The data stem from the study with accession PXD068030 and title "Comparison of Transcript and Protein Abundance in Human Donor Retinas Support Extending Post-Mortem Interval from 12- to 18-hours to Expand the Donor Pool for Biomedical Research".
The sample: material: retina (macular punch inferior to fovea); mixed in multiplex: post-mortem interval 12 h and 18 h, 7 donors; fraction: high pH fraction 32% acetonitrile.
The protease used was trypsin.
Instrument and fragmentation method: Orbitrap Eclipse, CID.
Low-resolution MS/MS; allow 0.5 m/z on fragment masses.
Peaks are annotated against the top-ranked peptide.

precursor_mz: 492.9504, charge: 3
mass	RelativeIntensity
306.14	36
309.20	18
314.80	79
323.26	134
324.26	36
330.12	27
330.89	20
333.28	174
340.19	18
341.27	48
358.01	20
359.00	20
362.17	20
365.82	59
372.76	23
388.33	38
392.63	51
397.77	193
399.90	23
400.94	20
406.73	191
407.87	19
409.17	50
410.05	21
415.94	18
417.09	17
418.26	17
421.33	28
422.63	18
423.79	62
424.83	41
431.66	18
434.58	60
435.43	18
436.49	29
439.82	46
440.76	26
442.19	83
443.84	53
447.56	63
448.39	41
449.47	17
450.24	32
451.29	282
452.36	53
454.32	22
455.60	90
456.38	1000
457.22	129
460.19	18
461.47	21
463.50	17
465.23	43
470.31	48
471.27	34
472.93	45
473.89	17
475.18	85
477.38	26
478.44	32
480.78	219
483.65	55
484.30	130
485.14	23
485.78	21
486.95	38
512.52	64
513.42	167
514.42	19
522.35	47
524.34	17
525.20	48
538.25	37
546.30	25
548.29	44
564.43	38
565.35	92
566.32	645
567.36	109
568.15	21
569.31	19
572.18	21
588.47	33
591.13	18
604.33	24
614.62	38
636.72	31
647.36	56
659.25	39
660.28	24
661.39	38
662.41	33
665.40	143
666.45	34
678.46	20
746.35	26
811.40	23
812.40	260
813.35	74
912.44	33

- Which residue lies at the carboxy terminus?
  Lysine, K.

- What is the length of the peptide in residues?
  Peptide length = 7 residues.

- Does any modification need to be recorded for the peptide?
  Yes. Mods: a TMTpro tag on the N-terminus, carbamidomethylation on C2 and a TMTpro tag on K7.

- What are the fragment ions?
  y1 +K[TMTpro] (451.29), y2 +D (566.32), y3 +V (665.40), b5++ (456.38), y2-H2O (548.29), y3++ or b3++ (333.28), b4-H2O++ or y4-H2O++ (397.77), y4++ or b4++ (406.73), b4 or y4 (812.40), y1 isotope (452.36), y2 isotope (567.36), y3 isotope (666.45)

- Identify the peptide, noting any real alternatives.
  1. [TMTpro]-LC[Carbamidomethyl]SFVDK[TMTpro]	almost certain, 99%

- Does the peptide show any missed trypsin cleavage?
  None were missed.

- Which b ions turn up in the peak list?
  b5.

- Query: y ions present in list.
  y1, y2 and y3.

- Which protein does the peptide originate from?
  Serine/threonine-protein kinase MRCK beta (CDC42BPB, Q9Y5S2), residues 783 to 789.